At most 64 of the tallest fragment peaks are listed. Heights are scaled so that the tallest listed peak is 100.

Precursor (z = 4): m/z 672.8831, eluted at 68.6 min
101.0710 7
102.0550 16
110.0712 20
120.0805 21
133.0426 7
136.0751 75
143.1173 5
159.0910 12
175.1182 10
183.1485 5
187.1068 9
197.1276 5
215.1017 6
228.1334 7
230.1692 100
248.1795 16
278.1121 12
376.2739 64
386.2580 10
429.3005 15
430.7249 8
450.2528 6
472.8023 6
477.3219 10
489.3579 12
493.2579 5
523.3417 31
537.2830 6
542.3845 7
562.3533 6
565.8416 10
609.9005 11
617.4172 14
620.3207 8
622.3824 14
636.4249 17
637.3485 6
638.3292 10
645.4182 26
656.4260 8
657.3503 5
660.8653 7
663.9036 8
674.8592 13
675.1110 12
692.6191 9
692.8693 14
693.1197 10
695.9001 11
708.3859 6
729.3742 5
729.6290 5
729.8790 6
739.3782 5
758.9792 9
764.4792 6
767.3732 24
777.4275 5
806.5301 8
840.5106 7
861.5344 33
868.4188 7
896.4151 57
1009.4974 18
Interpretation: (tmt)-GYSTEEIYNLAK(tmt)PFGALK(tmt), probability 0.99
Theoretical neutral mass: 2687.5143 Da
Fragment assignments:
102.06,imm. E
120.08,imm. F
136.08,imm. Y
228.13,int(NL)
230.17,whole tag
278.11,int(YN)
376.27,y1
429.30,int(AK(tmt))
450.25,b2
489.36,y2
537.28,b3
542.38,y3-H2O
609.90,y7 2+
617.42,y4
620.32,b4-H2O
638.33,b4
645.42,y8 2+
656.43,int(NLAK(tmt))
739.38,a5
758.98,y10 2+
764.48,y5
767.37,b5
840.51,y11 2+
861.53,y6
868.42,a6
896.42,b6
1009.50,b7

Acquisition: Organism: Mus musculus. The sample: material: CD4+ T cell blasts; extract: streptavidin affinity purification; mixed: p110δ-AviTag vs control pull-down, unstimulated vs TCR-stimulated. Proteolysis: trypsin. The fragmentation method was HCD, and the measurements were made on Q Exactive Plus.